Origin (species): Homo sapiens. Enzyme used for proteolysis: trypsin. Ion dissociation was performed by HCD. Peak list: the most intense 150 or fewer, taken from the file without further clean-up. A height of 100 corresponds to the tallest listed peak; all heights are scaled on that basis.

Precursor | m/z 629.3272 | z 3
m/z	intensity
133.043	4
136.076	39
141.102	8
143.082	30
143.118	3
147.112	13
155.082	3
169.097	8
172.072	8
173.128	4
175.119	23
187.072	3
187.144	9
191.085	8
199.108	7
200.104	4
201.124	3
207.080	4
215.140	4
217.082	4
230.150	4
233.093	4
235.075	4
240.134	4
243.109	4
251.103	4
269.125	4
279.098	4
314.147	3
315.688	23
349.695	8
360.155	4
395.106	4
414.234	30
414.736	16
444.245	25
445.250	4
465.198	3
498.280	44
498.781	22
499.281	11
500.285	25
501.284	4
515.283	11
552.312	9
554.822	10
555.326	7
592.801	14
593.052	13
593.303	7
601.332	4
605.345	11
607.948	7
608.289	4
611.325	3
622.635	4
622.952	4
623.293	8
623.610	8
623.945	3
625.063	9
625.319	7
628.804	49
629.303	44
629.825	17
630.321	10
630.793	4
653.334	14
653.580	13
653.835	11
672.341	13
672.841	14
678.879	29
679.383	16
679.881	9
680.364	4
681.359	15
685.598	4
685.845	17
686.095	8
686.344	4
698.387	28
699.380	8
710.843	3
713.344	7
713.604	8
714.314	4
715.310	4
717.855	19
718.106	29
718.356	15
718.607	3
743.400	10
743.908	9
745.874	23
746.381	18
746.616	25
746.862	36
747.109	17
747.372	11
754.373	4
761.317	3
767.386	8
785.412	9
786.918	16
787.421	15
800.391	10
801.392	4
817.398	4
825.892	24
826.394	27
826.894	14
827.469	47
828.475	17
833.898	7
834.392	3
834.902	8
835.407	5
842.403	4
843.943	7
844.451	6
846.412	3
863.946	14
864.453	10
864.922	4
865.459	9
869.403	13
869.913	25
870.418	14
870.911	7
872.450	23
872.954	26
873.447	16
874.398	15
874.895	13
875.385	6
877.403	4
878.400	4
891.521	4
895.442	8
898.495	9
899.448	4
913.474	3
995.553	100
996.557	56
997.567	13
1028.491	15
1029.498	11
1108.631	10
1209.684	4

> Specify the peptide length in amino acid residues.
19 residues long.

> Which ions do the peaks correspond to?
  143.082 b2
  147.112 y1
  200.104 b3
  240.134 int APA
  243.109 int AGN
  314.147 b4
  414.234 y8++
  414.736 y8++ iso1
  444.245 y4
  445.250 y4 iso1
  465.198 int SEFT
  498.280 y10++
  498.781 y10++ iso1
  499.281 y10++ iso2
  515.283 y5
  552.312 int PAPSKA
  554.822 y11++
  555.326 y11++ iso1
  605.345 y12++
  678.879 y13++
  679.383 y13++ iso1
  679.881 y13++ iso2
  743.400 y14++
  743.908 y14++ iso1
  761.317 b8-NH3
  786.918 y15++
  787.421 y15++ iso1
  827.469 y8
  828.475 y8 iso1
  843.943 y16++
  844.451 y16++ iso1
  872.450 y17++
  872.954 y17++ iso1
  874.398 b9-NH3
  898.495 y9
  899.448 y18-NH3++
  995.553 y10
  996.557 y10 iso1
  997.567 y10 iso2
  1108.631 y11
  1209.684 y12

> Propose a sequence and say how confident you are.
  AAGNSEFTLPAPSKAPAEK | 99%

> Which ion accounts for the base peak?
The ion y10 gives the peak at m/z 995.553; it corresponds to the last 10 residues (PAPSKAPAEK), charge 1+.

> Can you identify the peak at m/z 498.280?
The peak at m/z 498.280 is assigned to y10++, which represents the last 10 residues (PAPSKAPAEK), charge 2+.